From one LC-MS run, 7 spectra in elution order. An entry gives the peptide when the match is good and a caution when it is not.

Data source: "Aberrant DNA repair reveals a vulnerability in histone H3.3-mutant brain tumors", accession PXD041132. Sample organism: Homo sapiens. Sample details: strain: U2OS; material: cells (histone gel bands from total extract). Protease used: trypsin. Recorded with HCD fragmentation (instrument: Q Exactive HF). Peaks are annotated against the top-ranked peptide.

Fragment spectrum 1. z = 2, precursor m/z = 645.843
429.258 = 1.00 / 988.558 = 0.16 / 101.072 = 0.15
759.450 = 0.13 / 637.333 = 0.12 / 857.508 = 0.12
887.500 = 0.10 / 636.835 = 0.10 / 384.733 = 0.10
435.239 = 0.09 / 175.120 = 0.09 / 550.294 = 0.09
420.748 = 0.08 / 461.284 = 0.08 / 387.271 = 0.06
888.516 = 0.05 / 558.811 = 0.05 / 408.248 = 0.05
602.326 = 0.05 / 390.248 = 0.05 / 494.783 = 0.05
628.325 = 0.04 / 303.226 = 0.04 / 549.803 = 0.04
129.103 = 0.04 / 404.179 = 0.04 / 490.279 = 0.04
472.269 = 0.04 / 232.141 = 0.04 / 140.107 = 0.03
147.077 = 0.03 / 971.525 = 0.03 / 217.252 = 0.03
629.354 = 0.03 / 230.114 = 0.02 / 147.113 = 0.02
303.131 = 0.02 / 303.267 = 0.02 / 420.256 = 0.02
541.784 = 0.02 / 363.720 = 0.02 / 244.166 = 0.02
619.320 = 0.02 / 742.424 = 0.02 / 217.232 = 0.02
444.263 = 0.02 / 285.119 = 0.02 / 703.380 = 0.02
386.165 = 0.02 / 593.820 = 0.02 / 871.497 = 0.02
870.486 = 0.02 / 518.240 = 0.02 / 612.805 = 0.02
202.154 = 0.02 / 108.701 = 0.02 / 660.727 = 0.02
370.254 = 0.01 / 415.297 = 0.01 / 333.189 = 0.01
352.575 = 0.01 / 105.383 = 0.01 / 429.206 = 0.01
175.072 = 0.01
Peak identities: {"y1": 147.11, "y3": 390.25, "y4": 461.28, "y6": 759.45, "y7(2+)": 444.26, "y8": 988.56, "y8(2+)": 494.78, "y9(2+)": 558.81, "y10(2+)": 602.33, "b2": 175.07, "b3": 303.13, "b4": 404.18, "y1-18": 129.10, "y6-17": 742.42, "y7-17": 870.49, "y8-17": 971.53, "y9-18(2+)": 549.80, "y9-17(2+)": 550.29, "y10-17(2+)": 593.82, "b3-18": 285.12, "b4-18": 386.17, "a2": 147.08, "prec-18(2+)": 636.84, "prec-17(2+)": 637.33, "Q immonium": 101.07}
Sequence: SSQTQNK(+56.03)ASRK
Certainty: fairly high

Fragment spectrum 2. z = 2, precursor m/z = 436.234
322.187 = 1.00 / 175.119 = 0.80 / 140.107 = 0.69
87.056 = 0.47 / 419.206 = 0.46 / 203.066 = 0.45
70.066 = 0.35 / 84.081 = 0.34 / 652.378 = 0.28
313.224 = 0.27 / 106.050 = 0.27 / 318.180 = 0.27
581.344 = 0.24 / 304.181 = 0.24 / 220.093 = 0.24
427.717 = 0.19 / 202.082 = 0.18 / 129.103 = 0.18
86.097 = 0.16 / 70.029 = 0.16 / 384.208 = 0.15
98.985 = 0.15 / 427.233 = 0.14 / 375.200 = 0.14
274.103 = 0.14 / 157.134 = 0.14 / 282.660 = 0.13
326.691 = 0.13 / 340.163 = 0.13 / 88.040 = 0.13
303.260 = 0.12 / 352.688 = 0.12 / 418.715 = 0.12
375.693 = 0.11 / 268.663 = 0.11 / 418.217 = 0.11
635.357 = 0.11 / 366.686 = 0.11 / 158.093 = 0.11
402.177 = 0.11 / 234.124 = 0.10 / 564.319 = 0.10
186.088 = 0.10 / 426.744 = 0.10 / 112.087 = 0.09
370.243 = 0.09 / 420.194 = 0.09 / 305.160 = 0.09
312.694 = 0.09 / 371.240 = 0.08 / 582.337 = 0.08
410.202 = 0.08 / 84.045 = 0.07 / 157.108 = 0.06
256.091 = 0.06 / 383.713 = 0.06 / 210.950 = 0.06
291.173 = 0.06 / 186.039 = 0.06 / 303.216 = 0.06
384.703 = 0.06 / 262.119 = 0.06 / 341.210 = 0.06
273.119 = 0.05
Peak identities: {"y1": 106.05, "y2": 220.09, "b2": 313.22, "b3": 370.24, "b5": 581.34, "b5(2+)": 291.17, "b6": 652.38, "b6(2+)": 326.69, "b7(2+)": 383.71, "y1-18": 88.04, "y2-18": 202.08, "y2-17": 203.07, "y3-18": 273.12, "y3-17": 274.10, "b5-17": 564.32, "b5-17(2+)": 282.66, "b6-17": 635.36, "b6-17(2+)": 318.18, "b7-17(2+)": 375.20, "prec-18(2+)": 427.23, "prec-17(2+)": 427.72, "internal GPNA": 340.16, "P immonium": 70.07, "K-17 immonium": 84.08, "N immonium": 87.06}
Sequence: KK(+56.03)GPNANS
Certainty: medium
Alternatives: K(+56.03)KGPNANS - very low
Too few site-determining ions to place the modification firmly.
Source protein: Ubiquitin-like FUBI-ribosomal protein eS30 fusion protein (FAU, P62861); Protein's organism: Homo sapiens

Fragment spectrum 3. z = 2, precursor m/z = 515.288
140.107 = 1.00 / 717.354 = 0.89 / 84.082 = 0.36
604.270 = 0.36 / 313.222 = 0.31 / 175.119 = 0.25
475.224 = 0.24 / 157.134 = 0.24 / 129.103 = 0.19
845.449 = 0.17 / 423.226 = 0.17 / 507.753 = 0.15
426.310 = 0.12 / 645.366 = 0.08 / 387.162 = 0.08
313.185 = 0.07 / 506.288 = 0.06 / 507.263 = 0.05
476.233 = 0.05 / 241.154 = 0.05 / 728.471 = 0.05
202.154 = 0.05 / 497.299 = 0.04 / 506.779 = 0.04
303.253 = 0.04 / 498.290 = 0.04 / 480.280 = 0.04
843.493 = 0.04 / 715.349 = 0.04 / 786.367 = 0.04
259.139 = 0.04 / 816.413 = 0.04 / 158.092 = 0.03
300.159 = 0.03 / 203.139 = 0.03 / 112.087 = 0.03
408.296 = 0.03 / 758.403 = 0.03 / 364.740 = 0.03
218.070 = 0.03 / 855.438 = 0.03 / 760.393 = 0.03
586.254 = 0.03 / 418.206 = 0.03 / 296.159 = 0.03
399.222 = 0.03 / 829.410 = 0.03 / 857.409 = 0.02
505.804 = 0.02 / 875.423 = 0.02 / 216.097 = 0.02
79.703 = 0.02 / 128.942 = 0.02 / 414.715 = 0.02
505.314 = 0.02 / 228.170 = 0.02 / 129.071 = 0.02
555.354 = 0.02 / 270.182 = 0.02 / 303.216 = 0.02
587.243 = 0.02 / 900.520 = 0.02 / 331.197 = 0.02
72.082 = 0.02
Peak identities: {"y1": 175.12, "y4": 418.21, "y5": 475.22, "y6": 604.27, "y7": 717.35, "y8": 845.45, "y8(2+)": 423.23, "b2": 313.22, "b3": 426.31, "b4": 555.35, "y1-17": 158.09, "y6-18": 586.25, "y6-17": 587.24, "y8-17(2+)": 414.72, "b3-18": 408.30, "a1": 157.13, "prec-18(2+)": 506.29, "prec-17(2+)": 506.78, "K-17 immonium": 84.08, "R-17 immonium": 112.09}
Sequence: K(+56.03)KLEGGGER
Certainty: fairly high
Source protein: Histone H1.10 (H1-10, Q92522); Protein's organism: Homo sapiens

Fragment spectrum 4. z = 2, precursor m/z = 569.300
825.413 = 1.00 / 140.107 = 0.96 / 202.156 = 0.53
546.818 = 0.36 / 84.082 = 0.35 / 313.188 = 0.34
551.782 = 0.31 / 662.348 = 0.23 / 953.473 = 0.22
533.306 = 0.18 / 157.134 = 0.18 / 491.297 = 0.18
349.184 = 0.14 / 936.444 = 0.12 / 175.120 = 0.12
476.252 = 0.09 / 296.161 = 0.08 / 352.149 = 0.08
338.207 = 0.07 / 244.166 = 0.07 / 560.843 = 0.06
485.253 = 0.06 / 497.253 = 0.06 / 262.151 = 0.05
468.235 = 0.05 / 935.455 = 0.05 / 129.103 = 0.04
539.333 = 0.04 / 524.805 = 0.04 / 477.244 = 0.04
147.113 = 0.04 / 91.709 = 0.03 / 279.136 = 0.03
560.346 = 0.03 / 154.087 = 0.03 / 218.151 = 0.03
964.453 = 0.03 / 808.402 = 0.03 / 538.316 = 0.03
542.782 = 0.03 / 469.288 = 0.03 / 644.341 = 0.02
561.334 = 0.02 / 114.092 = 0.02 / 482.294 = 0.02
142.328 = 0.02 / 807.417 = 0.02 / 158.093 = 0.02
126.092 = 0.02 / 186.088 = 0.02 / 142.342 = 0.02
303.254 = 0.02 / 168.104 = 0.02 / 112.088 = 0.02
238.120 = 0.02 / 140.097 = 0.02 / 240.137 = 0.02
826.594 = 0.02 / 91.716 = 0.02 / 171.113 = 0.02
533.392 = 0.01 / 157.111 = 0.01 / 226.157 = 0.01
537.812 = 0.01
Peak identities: {"y1": 175.12, "y2": 262.15, "y3": 349.18, "y4": 533.31, "y5": 662.35, "y6": 825.41, "y7": 953.47, "y7(2+)": 477.24, "b2": 313.19, "b3": 476.25, "y1-18": 157.11, "y1-17": 158.09, "y5-18": 644.34, "y7-18": 935.46, "y7-17": 936.44, "y7-18(2+)": 468.24, "b2-17": 296.16, "a1": 157.13, "R-17 immonium": 112.09}
Sequence: K(+56.03)QYEK(+56.03)SSR
Certainty: fairly high
Source protein: Luc7-like protein 3 (LUC7L3, O95232); Protein's organism: Homo sapiens

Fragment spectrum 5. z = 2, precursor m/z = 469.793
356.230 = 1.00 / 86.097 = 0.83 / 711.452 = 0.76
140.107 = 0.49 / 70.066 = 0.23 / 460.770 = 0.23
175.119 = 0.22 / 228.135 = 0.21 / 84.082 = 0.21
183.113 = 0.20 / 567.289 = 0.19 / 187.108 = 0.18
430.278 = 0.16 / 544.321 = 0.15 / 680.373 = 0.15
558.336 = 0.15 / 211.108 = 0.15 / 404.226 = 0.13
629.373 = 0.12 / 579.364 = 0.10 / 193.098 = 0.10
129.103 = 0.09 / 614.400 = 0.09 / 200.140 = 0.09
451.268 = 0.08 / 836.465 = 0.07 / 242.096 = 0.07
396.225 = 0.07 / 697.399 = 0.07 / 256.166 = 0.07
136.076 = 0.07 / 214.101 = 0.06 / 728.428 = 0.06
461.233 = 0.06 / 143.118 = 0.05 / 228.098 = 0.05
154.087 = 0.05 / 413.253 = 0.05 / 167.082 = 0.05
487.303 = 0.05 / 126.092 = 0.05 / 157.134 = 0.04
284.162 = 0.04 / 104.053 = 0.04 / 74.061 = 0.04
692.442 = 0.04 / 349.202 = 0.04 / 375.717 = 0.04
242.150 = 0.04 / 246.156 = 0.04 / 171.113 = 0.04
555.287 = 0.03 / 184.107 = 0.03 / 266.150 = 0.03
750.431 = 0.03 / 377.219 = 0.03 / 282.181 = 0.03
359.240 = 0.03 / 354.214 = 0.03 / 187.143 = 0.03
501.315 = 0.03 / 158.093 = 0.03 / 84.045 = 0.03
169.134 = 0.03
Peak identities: {"y1": 175.12, "y2": 246.16, "y3": 430.28, "y4": 614.40, "y5": 711.45, "y5(2+)": 356.23, "y6(2+)": 413.25, "b2": 228.14, "y1-17": 158.09, "b2-17": 211.11, "a2": 200.14, "internal K(+56.03)A": 256.17, "internal PK(+56.03)": 282.18, "internal NPK(+56.03)": 396.23, "P immonium": 70.07, "L/I immonium": 86.10}
Sequence: LNPK(+56.03)K(+56.03)AR
Certainty: fairly high

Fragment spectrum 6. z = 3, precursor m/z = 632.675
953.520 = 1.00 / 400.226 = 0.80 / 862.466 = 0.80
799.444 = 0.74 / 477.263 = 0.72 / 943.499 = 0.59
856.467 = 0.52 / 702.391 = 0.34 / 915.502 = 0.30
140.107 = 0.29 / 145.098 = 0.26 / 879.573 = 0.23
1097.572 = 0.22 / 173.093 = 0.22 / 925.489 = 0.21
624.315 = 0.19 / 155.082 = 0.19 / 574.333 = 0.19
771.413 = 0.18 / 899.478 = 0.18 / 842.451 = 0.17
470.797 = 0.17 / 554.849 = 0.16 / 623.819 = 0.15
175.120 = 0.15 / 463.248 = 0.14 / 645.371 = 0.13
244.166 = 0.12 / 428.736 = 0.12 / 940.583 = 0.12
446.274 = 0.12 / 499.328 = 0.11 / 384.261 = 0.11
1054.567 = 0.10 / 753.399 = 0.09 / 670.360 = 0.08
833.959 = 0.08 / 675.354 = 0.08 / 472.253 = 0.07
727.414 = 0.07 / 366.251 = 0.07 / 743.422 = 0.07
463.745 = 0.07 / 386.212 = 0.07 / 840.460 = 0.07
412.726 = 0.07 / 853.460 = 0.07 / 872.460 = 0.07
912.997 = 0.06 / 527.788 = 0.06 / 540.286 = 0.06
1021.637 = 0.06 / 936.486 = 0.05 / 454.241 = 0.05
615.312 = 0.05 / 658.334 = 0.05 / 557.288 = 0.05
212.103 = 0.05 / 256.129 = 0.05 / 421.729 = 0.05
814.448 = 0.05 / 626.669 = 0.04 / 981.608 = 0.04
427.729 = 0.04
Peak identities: {"y1": 175.12, "y4": 446.27, "y5": 574.33, "y6": 645.37, "y7": 702.39, "y8": 799.44, "y8(2+)": 400.23, "y9": 856.47, "y9(2+)": 428.74, "y10": 953.52, "y10(2+)": 477.26, "y11": 1054.57, "y11(2+)": 527.79, "y16(2+)": 833.96, "y17(2+)": 862.47, "y18(2+)": 913.00, "b2": 173.09, "b7": 658.33, "b8": 842.45, "b8(2+)": 421.73, "b9": 943.50, "b9(2+)": 472.25, "b11": 1097.57, "y10-17": 936.49, "y17-18(2+)": 853.46, "b2-18": 155.08, "b3-18": 212.10, "b8-18(2+)": 412.73, "b9-18": 925.49, "b9-18(2+)": 463.25, "b9-17(2+)": 463.75, "b11-18(2+)": 540.29, "a2": 145.10, "a9": 915.50, "prec-18(3+)": 626.67, "internal TPG": 256.13}
Sequence: ATGGNRTK(+56.03)TPGPGAQSALR
Certainty: fairly high
Source protein: Small ribosomal subunit protein uS11 (RPS14, P62263); Protein's organism: Homo sapiens

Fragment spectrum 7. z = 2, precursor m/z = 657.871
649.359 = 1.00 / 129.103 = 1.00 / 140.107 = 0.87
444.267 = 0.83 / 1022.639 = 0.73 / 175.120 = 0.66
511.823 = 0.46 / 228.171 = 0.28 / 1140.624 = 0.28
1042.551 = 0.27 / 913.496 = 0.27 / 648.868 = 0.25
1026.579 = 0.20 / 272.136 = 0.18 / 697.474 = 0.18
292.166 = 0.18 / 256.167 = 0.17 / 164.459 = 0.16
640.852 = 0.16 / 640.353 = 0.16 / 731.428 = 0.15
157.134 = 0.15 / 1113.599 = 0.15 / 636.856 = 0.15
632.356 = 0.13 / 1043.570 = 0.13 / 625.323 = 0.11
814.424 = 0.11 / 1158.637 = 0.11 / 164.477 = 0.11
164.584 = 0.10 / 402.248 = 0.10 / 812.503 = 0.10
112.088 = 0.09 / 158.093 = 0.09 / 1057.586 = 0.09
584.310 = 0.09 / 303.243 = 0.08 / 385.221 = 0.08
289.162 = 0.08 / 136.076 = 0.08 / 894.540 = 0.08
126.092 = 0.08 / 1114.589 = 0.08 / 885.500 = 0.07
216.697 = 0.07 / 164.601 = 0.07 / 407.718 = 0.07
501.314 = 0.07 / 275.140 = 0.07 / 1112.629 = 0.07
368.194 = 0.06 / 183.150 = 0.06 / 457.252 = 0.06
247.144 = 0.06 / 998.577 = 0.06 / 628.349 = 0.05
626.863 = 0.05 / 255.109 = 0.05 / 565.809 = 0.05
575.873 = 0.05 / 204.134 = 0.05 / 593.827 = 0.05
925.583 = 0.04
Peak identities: {"y1": 175.12, "y2": 289.16, "y3": 402.25, "y4": 501.31, "y5": 632.36, "y6": 731.43, "y7(2+)": 444.27, "y10(2+)": 565.81, "b2": 256.17, "b5": 584.31, "b7": 814.42, "b7(2+)": 407.72, "b8": 913.50, "b8(2+)": 457.25, "b9": 1026.58, "b10": 1140.62, "y1-17": 158.09, "y2-17": 272.14, "y3-17": 385.22, "y9-17": 1042.55, "y10-17": 1113.60, "a1": 157.13, "a2": 228.17, "a8": 885.50, "a10": 1112.63, "prec-18(2+)": 648.87, "prec-17(2+)": 649.36, "R-17 immonium": 112.09}
Sequence: K(+56.03)AGDRVMVLNR
Certainty: fairly high
Source protein: Synaptic vesicle membrane protein VAT-1 homolog (VAT1, Q99536); Protein's organism: Homo sapiens